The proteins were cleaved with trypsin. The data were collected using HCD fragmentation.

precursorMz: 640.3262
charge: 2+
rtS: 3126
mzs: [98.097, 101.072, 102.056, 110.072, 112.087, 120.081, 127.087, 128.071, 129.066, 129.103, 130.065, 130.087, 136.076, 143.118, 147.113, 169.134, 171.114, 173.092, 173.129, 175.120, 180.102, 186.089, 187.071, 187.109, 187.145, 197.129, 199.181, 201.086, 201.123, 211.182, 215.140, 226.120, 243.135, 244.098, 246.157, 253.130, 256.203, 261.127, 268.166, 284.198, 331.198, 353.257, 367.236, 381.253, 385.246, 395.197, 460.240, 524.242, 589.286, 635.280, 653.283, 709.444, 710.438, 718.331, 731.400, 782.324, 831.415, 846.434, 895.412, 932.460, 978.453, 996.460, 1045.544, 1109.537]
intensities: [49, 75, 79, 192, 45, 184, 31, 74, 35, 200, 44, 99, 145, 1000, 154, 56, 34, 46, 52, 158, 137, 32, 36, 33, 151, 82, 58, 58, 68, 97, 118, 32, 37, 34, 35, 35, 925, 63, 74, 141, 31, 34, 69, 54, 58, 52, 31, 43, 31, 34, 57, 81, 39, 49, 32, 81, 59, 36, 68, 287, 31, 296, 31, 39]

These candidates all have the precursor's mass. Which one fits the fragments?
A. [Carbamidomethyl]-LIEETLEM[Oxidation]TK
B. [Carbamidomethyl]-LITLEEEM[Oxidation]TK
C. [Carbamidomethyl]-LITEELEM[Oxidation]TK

[Carbamidomethyl]-LITLEEEM[Oxidation]TK (B).

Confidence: probable
Fragment annotation: immonium E (102.056), y1-H2O (129.103), y1-NH3 (130.087), a1 (143.118), y1 (147.113), b1 (171.114), internal IT-CO (187.145), internal IT-H2O (197.129), internal IT (215.140), internal LE (243.135), a2 (256.203), b2 (284.198), y3-CH4SO (331.198), b3-H2O (367.236), b3 (385.246), y3 (395.197), y4-CH4SO (460.240), y4 (524.242), y5-CH4SO (589.286), y5 (653.283), y6-CH4SO (718.331), y6 (782.324), y7-CH4SO (831.415), y7 (895.412), y8-CH4SO (932.460), y8-H2O (978.453), y8 (996.460), y9-CH4SO (1045.544), y9 (1109.537)